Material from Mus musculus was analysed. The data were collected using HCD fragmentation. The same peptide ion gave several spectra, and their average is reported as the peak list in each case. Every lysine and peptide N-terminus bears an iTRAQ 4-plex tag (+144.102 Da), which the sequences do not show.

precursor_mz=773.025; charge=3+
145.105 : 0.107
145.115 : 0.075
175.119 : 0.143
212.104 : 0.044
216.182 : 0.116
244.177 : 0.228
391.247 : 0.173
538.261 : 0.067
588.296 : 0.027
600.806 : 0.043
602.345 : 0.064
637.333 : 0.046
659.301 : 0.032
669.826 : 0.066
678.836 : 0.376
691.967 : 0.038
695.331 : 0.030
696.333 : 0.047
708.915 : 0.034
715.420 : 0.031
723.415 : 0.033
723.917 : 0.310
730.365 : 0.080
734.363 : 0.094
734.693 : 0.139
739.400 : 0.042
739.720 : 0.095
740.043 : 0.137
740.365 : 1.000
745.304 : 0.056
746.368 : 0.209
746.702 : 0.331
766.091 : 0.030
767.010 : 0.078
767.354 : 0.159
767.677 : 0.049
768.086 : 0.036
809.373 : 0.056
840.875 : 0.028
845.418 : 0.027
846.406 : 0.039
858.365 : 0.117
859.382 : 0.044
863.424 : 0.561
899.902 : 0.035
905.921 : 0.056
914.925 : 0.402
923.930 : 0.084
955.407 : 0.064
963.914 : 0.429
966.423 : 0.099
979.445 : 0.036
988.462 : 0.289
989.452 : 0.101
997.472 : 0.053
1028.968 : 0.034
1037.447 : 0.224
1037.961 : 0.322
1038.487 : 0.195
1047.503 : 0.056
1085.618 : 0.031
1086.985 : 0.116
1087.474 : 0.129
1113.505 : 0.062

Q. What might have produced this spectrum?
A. VFPNPESERSS(+79.97)PEVSFER [0.95]; or VFPNPESERS(+79.97)SPEVSFER [0.05]

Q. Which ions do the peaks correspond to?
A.
* 145.11 = cleaved tag
* 175.12 = y1
* 212.10 = int. PN
* 216.18 = a1
* 244.18 = b1
* 391.25 = b2
* 538.26 = y4
* 588.30 = y10-H3PO4++
* 600.81 = b9++
* 602.35 = b4
* 637.33 = y5
* 678.84 = b11-H3PO4++
* 691.97 = y17+++
* 696.33 = y12-H3PO4++
* 740.37 = parent-H3PO4+++
* 767.35 = parent-NH3+++
* 767.68 = parent-NH3+++ isotope
* 809.37 = y14-H3PO4++
* 840.88 = b13++
* 845.42 = y7-H2O
* 846.41 = y7-NH3
* 858.37 = y14++
* 863.42 = y7
* 914.93 = y16-H3PO4++
* 955.41 = y16-NH3++
* 963.91 = y16++
* 988.46 = y17-H3PO4++
* 1037.45 = y17++
* 1037.96 = y17++ isotope